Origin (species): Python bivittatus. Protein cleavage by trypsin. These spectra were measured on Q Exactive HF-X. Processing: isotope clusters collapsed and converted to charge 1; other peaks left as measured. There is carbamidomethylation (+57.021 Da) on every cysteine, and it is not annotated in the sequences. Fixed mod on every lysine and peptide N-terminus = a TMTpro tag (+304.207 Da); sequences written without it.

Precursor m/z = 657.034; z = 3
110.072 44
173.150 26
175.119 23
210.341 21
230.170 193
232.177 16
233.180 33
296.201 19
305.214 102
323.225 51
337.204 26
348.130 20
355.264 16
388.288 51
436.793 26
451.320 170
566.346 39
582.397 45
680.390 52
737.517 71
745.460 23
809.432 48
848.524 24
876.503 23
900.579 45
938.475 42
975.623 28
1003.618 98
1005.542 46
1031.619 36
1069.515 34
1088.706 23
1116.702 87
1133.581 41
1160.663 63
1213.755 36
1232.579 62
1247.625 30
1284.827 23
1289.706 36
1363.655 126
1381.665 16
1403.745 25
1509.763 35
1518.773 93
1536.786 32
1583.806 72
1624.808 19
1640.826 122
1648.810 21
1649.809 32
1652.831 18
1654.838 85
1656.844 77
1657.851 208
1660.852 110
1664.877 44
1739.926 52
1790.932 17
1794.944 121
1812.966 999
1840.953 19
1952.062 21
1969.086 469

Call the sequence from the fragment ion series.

In neutral form, the 3+ precursor at m/z 657.034 has a mass of 1968.080 Da.

Beginning at water plus a proton (19.018), read the y ions from the C-terminus:
y1 451.320: +432.302 = K(+304.21)
y2 566.346: +115.026 = D
y3 680.390: +114.044 = N
y4 809.432: +129.042 = E
y5 938.475: +129.043 = E
y6 1069.515: +131.040 = M
y7 1232.579: +163.064 = Y
From the last y ion to the intact peptide (MH+): 736.51 = K(+304.21) with the terminal +304.21

b series, N-terminal end first, starting from the mass of a proton (1.007):
b1 737.517: +736.510 = K(+304.21) with the terminal +304.21
b2 900.579: +163.062 = Y
b3 1031.619: +131.040 = M
b4 1160.663: +129.044 = E
b5 1289.706: +129.043 = E
b6 1403.745: +114.039 = N
b7 1518.773: +115.028 = D
From: last b ion; to: whole peptide (MH+ - H2O); difference: 432.30 = K(+304.21)

Match = KYMEENDK, mass (calc.) = 1968.081 Da.

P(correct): 99%
Labelled peaks: {"tag ion": 305.214, "y1": 451.320, "y2": 566.346, "y3": 680.390, "b1": 737.517, "y4": 809.432, "b2": 900.579, "y5": 938.475, "a3": 1003.618, "b3": 1031.619, "y6": 1069.515, "b4": 1160.663, "y7": 1232.579, "b5": 1289.706, "b6": 1403.745, "b7": 1518.773, "prec": 1969.086}